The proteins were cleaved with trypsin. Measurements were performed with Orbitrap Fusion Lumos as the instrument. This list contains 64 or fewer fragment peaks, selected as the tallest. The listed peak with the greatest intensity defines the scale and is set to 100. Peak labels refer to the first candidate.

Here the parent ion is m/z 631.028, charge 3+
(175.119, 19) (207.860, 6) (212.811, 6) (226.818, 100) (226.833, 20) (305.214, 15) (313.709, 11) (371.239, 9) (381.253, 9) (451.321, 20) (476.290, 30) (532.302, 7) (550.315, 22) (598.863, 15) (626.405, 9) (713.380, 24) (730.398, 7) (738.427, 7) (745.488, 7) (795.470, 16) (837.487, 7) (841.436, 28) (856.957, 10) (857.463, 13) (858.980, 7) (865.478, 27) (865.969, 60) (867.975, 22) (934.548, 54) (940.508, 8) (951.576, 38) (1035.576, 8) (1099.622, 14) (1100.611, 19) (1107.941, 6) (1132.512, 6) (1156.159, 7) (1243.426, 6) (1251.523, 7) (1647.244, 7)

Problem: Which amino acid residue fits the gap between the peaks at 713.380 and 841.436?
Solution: The interval measures 128.056 and matches glutamine (Q), residue mass 128.059.

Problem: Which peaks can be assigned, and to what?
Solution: 175.119 y1 +R | 371.239 y3 +PV | 626.405 y5 +VR | 313.709 y5^2 | 951.576 y8 +PVE | 476.290 y8^2 | 550.315 b3 +(+304.21)-GST | 713.380 b4 +Y | 841.436 b5 +Q | 940.508 b6 +V | 858.980 b13^2 | 738.427 y6-NH3 | 837.487 y7-NH3 | 934.548 y8-NH3 | 532.302 b3-H2O | 305.214 tag ion

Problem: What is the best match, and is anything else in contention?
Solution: (+304.21)-GSTYQVPVEVRPVR (0.99)

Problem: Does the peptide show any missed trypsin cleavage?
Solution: It has none.